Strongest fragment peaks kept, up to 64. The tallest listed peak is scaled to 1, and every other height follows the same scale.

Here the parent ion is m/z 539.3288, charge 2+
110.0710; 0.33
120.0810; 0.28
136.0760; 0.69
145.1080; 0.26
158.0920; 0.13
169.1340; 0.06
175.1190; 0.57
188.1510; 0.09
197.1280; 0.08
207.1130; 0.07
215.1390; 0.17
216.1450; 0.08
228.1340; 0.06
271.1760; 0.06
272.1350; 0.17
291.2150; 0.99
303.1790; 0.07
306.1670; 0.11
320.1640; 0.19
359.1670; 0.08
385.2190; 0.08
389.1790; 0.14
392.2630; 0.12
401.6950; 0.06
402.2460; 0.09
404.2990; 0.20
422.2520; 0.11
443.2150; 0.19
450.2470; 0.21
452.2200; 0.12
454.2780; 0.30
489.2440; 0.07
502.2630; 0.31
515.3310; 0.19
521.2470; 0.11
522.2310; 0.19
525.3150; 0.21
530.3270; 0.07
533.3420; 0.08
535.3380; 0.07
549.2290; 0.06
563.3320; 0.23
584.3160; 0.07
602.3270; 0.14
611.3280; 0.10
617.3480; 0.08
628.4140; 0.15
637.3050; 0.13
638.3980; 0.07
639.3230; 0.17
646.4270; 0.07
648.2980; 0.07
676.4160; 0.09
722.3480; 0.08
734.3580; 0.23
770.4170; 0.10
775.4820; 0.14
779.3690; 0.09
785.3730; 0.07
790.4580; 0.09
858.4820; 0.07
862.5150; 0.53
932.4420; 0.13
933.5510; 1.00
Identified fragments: 175.1190 (y1); 402.2460 (y3); 515.3310 (y4); 628.4140 (y5); 775.4820 (y6); 862.5150 (y7); 216.1450 (b1); 303.1790 (b2); 450.2470 (b3); 563.3320 (b4); 676.4160 (b5); 790.4580 (b6); 158.0920 (y1-NH3); 271.1760 (y2-NH3); 385.2190 (y3-NH3); 188.1510 (a1); 422.2520 (a3); 535.3380 (a4); 530.3270 (precursor-H2O^2); 120.0810 (immonium F); 145.1080 (cleaved tag)
Proposed sequence: [iTRAQ4plex]-ASFLLNLR [0.99]
Mods: an iTRAQ 4-plex tag on the N-terminus; Formula: C47[13C]3H84N13[15N]O12; Monoisotopic mass: 1076.6464 Da; Mass error: -3.1 ppm; Bond coverage: 7 of 7; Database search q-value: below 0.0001; Taxon: Mus musculus; Stretches of unproven order: none

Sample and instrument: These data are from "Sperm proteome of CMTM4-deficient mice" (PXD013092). The biological source of the sample is Mus musculus. Digestion: trypsin. The experiment used Q Exactive as its mass spectrometer.